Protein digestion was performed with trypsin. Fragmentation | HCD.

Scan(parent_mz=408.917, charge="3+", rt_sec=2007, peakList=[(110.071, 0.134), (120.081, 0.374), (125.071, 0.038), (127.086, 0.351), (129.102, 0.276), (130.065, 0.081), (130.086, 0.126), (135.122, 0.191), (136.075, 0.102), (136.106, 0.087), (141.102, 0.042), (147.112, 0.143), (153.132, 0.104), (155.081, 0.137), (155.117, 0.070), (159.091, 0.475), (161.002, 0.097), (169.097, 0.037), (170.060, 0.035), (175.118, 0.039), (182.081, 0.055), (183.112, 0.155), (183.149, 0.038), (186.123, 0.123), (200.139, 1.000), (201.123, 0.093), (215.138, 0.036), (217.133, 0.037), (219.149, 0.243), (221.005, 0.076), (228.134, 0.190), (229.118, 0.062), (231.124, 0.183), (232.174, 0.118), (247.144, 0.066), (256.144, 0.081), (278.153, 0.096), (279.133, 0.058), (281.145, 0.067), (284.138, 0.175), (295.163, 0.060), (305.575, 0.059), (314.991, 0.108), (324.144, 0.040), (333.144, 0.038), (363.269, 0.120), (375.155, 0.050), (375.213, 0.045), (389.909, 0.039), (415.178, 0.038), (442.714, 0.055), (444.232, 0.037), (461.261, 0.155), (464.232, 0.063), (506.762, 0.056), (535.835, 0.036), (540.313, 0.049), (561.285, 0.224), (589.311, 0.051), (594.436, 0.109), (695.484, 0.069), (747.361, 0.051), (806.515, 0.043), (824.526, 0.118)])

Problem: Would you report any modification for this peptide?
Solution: Yes. To be listed: a heavy SILAC label on K8 and a heavy SILAC label on K11.

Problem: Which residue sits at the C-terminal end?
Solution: Residue: lysine (K).

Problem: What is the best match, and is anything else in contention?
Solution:
1. GPFVETPK(+6)PIK(+6) [0.99]

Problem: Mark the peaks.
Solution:
- imm. F, 120.081
- a2, 127.086
- y1-H2O, 135.122
- b3-H2O, 284.138
- b2, 155.081
- y3, 363.269
- y7, 824.526
- y5, 594.436
- y1, 153.132
- y1-NH3, 136.106
- y6, 695.484
- y7-H2O, 806.515
- y10+++, 389.909
- y9++, 535.835